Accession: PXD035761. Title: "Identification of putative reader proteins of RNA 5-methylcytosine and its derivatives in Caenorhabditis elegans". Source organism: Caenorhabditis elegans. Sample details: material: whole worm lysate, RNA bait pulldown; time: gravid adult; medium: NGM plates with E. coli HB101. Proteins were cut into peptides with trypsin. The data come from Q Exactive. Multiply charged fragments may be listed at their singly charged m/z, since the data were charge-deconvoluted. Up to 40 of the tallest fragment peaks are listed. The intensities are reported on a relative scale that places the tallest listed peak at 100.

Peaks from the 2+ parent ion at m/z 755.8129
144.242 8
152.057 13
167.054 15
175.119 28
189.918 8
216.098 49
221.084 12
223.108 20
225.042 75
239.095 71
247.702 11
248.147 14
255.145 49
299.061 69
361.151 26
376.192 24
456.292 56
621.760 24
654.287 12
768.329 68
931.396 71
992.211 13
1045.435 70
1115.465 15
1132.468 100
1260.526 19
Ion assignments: y(1) = 175.119 | y(3) = 376.192 | y(5) = 654.287 | y(6) = 768.329 | y(7) = 931.396 | y(8) = 1045.435 | y(9) = 1132.468 | y(10) = 1260.526 | y(10)-H2O++ = 621.760 | b(3)-H2O = 361.151 | a(2) = 223.108 | internal SQ = 216.098
Peptide call: YSQSNYNYDSNR
Confidence: 0.99
Mods: none
Calculated monoisotopic mass: 1509.6120 Da
Bonds covered: 8 of 11
Species: Caenorhabditis elegans
Neutral mass: 1509.611 Da
Order not fixed by the main ion series: Y1-S2, Y8-D9, S10-N11